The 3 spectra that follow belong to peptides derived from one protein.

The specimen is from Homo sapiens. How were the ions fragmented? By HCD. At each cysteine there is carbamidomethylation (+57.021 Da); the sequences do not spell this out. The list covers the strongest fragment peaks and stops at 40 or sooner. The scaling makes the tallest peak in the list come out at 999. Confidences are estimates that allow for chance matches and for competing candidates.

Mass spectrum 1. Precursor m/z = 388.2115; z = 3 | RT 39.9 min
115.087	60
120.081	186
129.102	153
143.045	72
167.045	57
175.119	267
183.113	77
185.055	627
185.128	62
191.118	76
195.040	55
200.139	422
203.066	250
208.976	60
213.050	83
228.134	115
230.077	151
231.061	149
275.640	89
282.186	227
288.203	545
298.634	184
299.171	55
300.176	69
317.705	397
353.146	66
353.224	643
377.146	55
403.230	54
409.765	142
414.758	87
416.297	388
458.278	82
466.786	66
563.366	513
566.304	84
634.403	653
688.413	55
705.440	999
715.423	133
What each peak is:
120.081: immonium F
185.128: internal-IA
200.139: y3-NH3^2+
203.066: a2
213.050: b2-H2O
228.134: internal-NI
230.077: internal-DN
231.061: b2
282.186: y4^2+
288.203: y2
299.171: internal-NIA
317.705: y5^2+
353.224: y6^2+
409.765: y7^2+
416.297: y3
458.278: y8-NH3^2+
466.786: y8^2+
563.366: y4
634.403: y5
688.413: y6-NH3
705.440: y6
First choice: DDNIAAFKRI
Match confidence: 0.99

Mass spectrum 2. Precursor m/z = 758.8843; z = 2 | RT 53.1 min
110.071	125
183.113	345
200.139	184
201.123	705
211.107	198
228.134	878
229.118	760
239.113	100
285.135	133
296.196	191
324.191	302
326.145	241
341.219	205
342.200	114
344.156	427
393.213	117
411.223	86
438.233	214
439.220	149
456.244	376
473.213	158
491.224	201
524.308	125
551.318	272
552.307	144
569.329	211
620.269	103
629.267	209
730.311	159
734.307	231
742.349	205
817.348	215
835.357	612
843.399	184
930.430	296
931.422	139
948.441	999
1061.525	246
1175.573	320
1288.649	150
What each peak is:
110.071: immonium H
200.139: internal-LN-CO
201.123: a2
211.107: b2-H2O
228.134: internal-LN
229.118: b2
239.113: internal-HT
285.135: internal-FH
324.191: b3-H2O
326.145: y3-H2O
341.219: internal-LNI
342.200: b3
344.156: y3
438.233: b4-H2O
439.220: b4-NH3
456.244: b4
473.213: y4-H2O
491.224: y4
551.318: b5-H2O
552.307: b5-NH3
569.329: b5
620.269: y5
734.307: y6
817.348: y7-H2O
835.357: y7
930.430: y8-H2O
931.422: y8-NH3
948.441: y8
1061.525: y9
1175.573: y10
1288.649: y11
First choice: EVLNILTNEFHTS
Match confidence: 0.99

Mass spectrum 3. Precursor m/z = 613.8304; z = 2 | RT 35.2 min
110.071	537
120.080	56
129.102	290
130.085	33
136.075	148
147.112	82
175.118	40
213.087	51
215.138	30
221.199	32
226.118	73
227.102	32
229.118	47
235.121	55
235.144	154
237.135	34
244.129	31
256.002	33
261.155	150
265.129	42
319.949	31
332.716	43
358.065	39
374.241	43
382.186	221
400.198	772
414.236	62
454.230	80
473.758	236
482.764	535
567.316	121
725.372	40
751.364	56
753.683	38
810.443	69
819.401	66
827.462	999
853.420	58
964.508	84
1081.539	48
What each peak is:
110.071: immonium H
129.102: y1-H2O
130.085: y1-NH3
136.075: immonium Y
147.112: y1
213.087: internal-PD
229.118: internal-DL
235.121: internal-HP
235.144: a2
237.135: internal-VH
244.129: y2-NH3
261.155: y2
374.241: y3
382.186: b3-H2O
400.198: b3
414.236: y7^2+
454.230: internal-PDLQ
473.758: y8-H2O^2+
482.764: y8^2+
567.316: internal-PDLQL
810.443: y7-NH3
827.462: y7
853.420: b7
964.508: y8
First choice: YVHPDLQLNK
Match confidence: 0.99

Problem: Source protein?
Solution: 2-Hydroxyacid oxidase 2 (HAO2, Q9NYQ3).

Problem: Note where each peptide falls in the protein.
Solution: DDNIAAFKRI (36-45), YVHPDLQLNK (130-139), EVLNILTNEFHTS (317-329).

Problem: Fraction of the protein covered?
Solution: The peptides include 33 of the 351 residues of the protein (9%).